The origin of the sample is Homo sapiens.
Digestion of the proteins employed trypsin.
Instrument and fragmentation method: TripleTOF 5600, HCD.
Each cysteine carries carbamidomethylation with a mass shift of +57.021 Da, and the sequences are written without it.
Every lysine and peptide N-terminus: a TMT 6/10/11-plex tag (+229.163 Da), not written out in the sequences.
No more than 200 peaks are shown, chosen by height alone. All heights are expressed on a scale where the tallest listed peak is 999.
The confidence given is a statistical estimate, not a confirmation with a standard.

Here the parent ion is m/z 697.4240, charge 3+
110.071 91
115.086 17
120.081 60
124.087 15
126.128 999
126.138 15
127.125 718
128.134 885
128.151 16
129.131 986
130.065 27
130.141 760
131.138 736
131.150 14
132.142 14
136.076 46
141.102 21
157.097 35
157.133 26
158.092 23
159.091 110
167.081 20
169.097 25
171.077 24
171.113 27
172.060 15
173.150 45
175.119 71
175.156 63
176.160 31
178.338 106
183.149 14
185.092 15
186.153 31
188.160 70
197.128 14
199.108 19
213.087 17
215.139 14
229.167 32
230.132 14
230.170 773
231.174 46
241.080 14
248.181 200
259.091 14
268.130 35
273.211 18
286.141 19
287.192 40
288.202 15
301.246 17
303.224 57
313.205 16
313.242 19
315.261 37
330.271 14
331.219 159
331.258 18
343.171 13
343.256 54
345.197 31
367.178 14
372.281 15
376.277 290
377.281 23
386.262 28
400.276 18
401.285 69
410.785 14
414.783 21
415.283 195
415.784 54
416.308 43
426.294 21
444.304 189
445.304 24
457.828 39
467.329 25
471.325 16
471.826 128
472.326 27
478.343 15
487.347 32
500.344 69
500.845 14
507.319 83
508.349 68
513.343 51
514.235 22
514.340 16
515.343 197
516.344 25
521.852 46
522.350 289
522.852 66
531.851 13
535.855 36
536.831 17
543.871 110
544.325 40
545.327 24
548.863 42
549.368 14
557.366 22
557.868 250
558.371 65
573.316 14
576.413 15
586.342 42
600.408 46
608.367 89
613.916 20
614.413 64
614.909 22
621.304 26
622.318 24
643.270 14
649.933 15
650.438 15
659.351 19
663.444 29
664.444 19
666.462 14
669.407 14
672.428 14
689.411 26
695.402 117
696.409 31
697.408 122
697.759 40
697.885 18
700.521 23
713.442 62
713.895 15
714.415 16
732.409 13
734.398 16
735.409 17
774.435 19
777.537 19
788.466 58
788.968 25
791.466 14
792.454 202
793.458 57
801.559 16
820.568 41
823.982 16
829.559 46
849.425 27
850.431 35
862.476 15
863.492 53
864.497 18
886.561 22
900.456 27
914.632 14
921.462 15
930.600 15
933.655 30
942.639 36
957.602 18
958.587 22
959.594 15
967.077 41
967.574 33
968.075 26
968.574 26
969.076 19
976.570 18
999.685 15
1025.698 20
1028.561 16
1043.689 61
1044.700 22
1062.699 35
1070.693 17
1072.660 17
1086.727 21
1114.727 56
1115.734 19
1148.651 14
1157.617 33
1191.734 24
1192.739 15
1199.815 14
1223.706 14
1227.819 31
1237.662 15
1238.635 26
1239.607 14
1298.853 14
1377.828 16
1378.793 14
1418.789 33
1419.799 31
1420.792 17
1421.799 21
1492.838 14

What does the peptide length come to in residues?
It contains 12 residues.

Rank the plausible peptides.
- TLAPTWEELSKK | 0.99

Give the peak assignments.
reporter: 126.13
reporter: 127.13
reporter: 128.13
reporter: 129.13
reporter: 130.14
reporter: 131.14
reporter: 131.15
reporter 13C: 132.14
imm W: 159.09
tag ion: 230.17
tag ion 13C: 231.17
a1: 303.22
b1: 331.22
y1: 376.28
y1 13C: 377.28
y3^2: 410.79
a2: 416.31
b2-H2O: 426.29
b2: 444.30
b2 13C: 445.30
y4^2: 467.33
a3: 487.35
internal PTWE: 514.24
b3: 515.34
b3 13C: 516.34
y5^2: 531.85
y7^2: 689.41
b5: 713.44
y9^2: 788.47
y9^2 13C: 788.97
y3: 820.57
y10^2: 823.98
y4: 933.66
b7: 1028.56
y5: 1062.70
b8: 1157.62
y6: 1191.73
y6 13C: 1192.74
y7: 1377.83

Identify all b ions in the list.
b1, b2, b3, b5, b7 and b8.

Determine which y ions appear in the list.
y1, y3, y4, y5, y6, y7, y9 and y10.